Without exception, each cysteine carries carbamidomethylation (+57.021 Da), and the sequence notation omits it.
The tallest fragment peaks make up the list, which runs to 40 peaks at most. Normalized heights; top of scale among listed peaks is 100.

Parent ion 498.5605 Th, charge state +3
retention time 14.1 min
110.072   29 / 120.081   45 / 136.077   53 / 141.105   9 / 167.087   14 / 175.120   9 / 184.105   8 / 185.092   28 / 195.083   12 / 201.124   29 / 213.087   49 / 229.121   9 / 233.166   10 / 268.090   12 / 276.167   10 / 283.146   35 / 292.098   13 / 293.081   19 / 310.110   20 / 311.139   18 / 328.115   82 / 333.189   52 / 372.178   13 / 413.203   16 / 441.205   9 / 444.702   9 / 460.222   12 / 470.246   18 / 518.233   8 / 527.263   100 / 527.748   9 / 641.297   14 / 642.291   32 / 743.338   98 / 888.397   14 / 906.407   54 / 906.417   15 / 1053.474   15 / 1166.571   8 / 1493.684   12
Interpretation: DPDIFYTDGHGTR [0.99]
Theoretical neutral mass: 1492.6583 Da | Mass error: +0.9 ppm | Backbone bonds with an ion: 11 of 12 | Neutral mass: 1492.660 Da
Peak labels:
110.072   29 <imm H> / 120.081   45 <imm F> / 136.077   53 <imm Y> / 141.105   9 <none> / 167.087   14 <none> / 175.120   9 <y1+> / 184.105   8 <none> / 185.092   28 <a2+> / 195.083   12 <none> / 201.124   29 <int DI-CO> / 213.087   49 <b2+> / 229.121   9 <int DI> / 233.166   10 <none> / 268.090   12 <none> / 276.167   10 <y2+> / 283.146   35 <int FY-CO> / 292.098   13 <none> / 293.081   19 <none> / 310.110   20 <none> / 311.139   18 <int FY> / 328.115   82 <b3+> / 333.189   52 <y3+> / 372.178   13 <y7++> / 413.203   16 <a4+> / 441.205   9 <b4+> / 444.702   9 <y8-H2O++> / 460.222   12 <none> / 470.246   18 <y4+> / 518.233   8 <y9-H2O++> / 527.263   100 <y5+> / 527.748   9 <none> / 641.297   14 <y11++> / 642.291   32 <y6+> / 743.338   98 <y7+> / 888.397   14 <y8-H2O+> / 906.407   54 <y8+> / 906.417   15 <none> / 1053.474   15 <y9+> / 1166.571   8 <y10+> / 1493.684   12 <none>

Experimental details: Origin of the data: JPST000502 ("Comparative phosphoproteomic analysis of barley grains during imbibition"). The study asks how after-ripening, which reduces grain dormancy, changes phosphosignaling in barley embryos during water imbibition. Freshly harvested and after-ripened half-grains were imbibed for 0, 1, 3 and 10 h, and the phosphoproteomes of the dissected embryos were compared. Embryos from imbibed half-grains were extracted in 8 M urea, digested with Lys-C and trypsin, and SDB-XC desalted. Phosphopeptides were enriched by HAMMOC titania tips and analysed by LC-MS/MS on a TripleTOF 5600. Conditions of this sample: organism: Hordeum vulgare; strain: Golden Promise; material: embryo; extract: phosphopeptide enrichment (HAMMOC, titania). Peptides were produced with trypsin as the protease. Instrument = TripleTOF 5600.